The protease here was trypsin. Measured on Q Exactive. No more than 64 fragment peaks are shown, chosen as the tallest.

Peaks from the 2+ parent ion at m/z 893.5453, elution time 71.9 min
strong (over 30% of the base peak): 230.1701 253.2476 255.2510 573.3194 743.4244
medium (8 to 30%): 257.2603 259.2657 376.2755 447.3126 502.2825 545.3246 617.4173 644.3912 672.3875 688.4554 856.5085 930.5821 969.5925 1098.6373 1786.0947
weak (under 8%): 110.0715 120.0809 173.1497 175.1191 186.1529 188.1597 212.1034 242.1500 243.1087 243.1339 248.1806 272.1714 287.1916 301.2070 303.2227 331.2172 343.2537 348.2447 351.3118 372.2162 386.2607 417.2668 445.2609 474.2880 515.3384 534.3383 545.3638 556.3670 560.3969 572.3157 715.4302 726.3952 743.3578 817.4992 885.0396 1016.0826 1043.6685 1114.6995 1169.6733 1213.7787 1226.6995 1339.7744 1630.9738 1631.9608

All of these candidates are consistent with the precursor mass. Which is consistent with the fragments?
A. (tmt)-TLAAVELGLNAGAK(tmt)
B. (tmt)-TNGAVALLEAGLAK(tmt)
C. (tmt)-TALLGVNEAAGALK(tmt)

(tmt)-TNGAVALLEAGLAK(tmt), candidate B. Matched b and y fragment ions: 5 for A, 22 for B and 9 for C.

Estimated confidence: 99%
Annotated peaks:
- y1, 376.2755
- y2, 447.3126
- y3, 560.3969
- y4, 617.4173
- y5, 688.4554
- y6, 817.4992
- y7, 930.5821
- y8, 1043.6685
- y9, 1114.6995
- y10, 1213.7787
- b1, 331.2172
- b2, 445.2609
- b3, 502.2825
- b4, 573.3194
- b5, 672.3875
- b6, 743.4244
- b7, 856.5085
- b8, 969.5925
- b9, 1098.6373
- b10, 1169.6733
- b11, 1226.6995
- b12, 1339.7744
- b6-NH3, 726.3952
- a1, 303.2227
- a2, 417.2668
- a3, 474.2880
- a4, 545.3246
- a5, 644.3912
- a6, 715.4302
- p-NH3++, 885.0396
- p, 1786.0947
- int(AVA), 242.1500
- int(NGA), 243.1087
- int(LE), 243.1339
- cleaved tag, 230.1701